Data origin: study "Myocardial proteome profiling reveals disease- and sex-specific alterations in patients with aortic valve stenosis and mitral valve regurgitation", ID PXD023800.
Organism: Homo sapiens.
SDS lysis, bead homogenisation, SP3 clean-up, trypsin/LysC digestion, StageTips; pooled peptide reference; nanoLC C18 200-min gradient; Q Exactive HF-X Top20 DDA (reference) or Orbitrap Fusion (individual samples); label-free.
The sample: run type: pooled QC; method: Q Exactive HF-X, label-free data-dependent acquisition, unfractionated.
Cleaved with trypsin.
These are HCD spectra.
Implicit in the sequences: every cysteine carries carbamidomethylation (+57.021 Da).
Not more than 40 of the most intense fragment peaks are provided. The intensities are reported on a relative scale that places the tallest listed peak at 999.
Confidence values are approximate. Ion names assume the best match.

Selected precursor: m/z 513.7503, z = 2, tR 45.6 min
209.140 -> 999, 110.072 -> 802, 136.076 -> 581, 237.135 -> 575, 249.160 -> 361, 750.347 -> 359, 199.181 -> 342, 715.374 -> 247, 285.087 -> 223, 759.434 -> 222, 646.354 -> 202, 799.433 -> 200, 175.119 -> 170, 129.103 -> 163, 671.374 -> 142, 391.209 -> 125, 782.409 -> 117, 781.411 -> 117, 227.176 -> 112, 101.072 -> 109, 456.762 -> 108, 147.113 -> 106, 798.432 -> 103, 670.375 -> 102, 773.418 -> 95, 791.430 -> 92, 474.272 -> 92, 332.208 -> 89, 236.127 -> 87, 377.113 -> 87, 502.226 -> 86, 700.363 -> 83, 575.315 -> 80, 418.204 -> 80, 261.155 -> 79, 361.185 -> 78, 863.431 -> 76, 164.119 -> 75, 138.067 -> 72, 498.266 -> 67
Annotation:
y1-18	129.103
imm Y	136.076
y1	147.113
a2	249.160
y2	261.155
y6	750.347
y7	863.431
First choice: YLSCELNK - 75%
Precursor neutral mass: 1025.486 Da